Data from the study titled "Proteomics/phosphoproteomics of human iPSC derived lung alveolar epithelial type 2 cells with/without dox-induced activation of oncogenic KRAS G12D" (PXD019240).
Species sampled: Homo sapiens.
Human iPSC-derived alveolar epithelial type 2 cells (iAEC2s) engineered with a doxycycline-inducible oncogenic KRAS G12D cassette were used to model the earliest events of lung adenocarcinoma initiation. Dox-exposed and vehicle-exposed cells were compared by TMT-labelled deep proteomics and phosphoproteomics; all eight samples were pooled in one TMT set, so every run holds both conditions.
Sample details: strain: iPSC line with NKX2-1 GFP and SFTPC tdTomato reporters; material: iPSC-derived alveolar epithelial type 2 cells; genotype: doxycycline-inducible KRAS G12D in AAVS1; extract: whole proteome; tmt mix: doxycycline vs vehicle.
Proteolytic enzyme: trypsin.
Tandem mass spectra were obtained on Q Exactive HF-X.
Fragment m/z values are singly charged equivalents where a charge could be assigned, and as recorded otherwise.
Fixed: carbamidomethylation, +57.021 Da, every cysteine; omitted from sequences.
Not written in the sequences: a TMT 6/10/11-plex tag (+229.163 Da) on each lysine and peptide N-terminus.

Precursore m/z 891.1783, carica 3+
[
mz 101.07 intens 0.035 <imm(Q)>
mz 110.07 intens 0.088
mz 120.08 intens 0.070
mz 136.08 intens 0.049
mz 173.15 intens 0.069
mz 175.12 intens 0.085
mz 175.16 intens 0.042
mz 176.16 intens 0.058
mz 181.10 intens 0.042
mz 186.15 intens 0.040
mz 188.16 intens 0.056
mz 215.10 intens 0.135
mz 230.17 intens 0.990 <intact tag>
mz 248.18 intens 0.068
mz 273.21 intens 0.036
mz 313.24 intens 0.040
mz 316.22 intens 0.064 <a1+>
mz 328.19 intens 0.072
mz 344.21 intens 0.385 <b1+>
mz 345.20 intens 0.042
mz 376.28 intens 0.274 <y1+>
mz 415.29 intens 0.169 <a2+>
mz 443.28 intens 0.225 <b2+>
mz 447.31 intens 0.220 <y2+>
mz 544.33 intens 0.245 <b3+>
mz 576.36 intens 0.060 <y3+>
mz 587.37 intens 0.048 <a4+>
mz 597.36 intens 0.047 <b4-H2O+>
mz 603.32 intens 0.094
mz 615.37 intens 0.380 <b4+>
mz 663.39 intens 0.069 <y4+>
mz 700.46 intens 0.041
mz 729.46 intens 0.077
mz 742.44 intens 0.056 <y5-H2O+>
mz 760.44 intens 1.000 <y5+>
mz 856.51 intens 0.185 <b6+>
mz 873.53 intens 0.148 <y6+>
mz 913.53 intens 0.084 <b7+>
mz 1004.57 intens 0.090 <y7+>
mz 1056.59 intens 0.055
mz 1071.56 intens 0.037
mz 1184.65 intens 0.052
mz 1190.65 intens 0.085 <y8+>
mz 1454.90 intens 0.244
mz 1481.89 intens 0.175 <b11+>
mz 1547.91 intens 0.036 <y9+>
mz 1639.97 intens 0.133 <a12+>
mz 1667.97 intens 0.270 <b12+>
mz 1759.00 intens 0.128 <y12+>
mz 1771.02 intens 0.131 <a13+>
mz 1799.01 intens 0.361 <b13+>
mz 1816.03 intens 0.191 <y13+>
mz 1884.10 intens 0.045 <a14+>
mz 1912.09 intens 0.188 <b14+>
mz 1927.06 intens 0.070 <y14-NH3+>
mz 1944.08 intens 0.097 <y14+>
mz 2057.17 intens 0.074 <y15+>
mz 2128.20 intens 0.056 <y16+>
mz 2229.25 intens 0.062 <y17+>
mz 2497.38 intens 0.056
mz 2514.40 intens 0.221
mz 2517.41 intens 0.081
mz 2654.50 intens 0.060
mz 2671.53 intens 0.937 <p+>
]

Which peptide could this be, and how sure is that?
NVTAIQGPGGKWMIPSEAK, 99%

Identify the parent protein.
Isocitrate dehydrogenase [NAD] subunit alpha, mitochondrial (IDH3A, P50213), residues 67 to 85.

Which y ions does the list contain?
y1, y2, y3, y4, y5, y6, y7, y8, y9, y12, y13, y14, y15, y16 and y17.

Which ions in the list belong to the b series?
b1, b2, b3, b4, b6, b7, b11, b12, b13 and b14.

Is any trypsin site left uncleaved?
1 altogether: after K11.